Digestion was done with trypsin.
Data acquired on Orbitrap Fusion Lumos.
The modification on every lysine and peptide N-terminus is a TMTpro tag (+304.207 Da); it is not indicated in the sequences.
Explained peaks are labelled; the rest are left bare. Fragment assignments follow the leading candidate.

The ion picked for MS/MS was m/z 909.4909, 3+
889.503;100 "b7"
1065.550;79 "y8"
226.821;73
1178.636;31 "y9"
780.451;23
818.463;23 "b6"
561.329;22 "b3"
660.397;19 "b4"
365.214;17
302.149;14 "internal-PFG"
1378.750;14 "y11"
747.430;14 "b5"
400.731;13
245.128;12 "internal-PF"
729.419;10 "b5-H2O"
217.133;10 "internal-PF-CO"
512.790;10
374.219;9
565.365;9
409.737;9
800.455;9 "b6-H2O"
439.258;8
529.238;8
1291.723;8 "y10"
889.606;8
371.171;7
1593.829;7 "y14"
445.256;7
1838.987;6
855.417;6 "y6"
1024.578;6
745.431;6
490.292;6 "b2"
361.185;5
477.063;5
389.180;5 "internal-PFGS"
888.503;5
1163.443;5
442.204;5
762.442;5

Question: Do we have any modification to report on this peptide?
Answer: No, none to report.

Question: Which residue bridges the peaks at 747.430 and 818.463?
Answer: The gap comes to 71.033. The residue that fits is alanine (A), residue mass 71.037.

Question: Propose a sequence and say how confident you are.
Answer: QGAVSAAPFGSASILPISWMYIR 99%